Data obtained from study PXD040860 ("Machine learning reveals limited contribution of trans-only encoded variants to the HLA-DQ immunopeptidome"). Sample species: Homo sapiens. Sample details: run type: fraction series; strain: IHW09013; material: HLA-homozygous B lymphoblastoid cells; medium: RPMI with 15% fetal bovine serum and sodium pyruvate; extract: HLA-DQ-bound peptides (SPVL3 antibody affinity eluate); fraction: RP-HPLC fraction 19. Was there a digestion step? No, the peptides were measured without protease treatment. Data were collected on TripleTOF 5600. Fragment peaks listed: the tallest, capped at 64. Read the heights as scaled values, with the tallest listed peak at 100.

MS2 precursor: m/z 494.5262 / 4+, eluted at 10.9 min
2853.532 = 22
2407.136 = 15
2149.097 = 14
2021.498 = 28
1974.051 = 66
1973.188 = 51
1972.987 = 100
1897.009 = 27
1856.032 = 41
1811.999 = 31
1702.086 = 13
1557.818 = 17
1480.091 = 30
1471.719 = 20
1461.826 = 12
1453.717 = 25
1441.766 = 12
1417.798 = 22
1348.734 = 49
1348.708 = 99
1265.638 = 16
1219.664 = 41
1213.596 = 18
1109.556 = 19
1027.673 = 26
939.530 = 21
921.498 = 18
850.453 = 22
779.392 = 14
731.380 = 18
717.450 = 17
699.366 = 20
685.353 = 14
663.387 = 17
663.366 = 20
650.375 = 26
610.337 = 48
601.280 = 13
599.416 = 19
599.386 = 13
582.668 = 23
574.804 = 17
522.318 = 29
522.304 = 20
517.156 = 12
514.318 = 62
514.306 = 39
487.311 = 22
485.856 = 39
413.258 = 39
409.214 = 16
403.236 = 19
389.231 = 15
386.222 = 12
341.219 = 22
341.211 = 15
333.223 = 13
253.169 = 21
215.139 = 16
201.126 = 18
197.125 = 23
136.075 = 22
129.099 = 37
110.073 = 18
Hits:
* TQRKLEAARAAEQLRAY | 99%
Chemical formula: C84H143N29O26
Error: -0.1 ppm
Neutral mass: 1974.076 Da
Stretches of unproven order: T1-Q2, A8-R9, R15-Y17
Fragment ions: imm. Y at 136.075, b3 at 386.222, y3 at 409.214, b4 at 514.306, y4 at 522.304, y10(2+) at 574.804, y15(3+) at 582.668, y11(2+) at 610.337, y5 at 650.375, b12(2+) at 663.366, y13(2+) at 731.380, y6 at 779.392, y7 at 850.453, y8 at 921.498, y11 at 1219.664, y12 at 1348.708, y13 at 1461.826, y16-H2O at 1856.032